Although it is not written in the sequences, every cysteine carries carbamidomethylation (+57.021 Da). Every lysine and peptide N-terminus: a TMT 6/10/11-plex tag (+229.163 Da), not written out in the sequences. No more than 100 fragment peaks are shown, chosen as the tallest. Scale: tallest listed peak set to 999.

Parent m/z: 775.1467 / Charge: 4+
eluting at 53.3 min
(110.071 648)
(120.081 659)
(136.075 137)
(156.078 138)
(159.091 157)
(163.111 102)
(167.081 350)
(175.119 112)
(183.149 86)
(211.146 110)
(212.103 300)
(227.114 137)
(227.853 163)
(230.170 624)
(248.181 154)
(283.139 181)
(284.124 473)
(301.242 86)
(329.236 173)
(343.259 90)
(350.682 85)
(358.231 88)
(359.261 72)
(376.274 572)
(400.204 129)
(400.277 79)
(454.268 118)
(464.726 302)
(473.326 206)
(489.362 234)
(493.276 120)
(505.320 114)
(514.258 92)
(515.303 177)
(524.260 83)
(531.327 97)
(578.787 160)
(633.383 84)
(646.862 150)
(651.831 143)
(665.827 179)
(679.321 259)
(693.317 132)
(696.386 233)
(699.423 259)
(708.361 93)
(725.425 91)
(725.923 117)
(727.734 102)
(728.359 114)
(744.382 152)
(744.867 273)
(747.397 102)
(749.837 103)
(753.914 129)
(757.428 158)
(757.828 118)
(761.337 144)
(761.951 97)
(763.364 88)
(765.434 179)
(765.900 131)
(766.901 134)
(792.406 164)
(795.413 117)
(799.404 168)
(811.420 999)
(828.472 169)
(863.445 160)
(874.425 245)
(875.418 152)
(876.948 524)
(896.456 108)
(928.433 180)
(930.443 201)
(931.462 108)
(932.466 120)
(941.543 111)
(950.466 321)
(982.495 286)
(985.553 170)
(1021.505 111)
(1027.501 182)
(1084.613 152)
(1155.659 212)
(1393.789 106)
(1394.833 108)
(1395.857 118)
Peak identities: {"y1+": 156.078, "y2+": 227.114, "y6+": 679.321, "y7+": 792.406, "y8+": 863.445, "y9+": 950.466, "b1+": 329.236, "b2+": 400.277, "b3+": 515.303, "b5+": 699.423, "b8+": 985.553, "b9+": 1084.613, "b10+": 1155.659, "b11++": 646.862, "b12++": 696.386, "b13++": 753.914, "b14++": 811.420, "b15++": 876.948, "b17++": 982.495, "y9-H2O+": 932.466, "a1+": 301.242, "internal PNA": 283.139, "immonium H": 110.071, "tag ion": 230.170}
Best match: VADALTNAVAHVDDMPNALSALSDLHAH - high
Monoisotopic mass: 3096.5501 Da
Mass error: +2.4 ppm
Explained intensity: 38%
Species: Homo sapiens
Peptide ends: one end was not made by the enzyme
Order taken from the database: A4-L5, T6-A8, P16-N17, A18-L19, S23-H26

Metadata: Taxonomy: Homo sapiens. The proteins were cleaved with trypsin. Mass spectrometer Orbitrap Exploris 480, fragmentation HCD.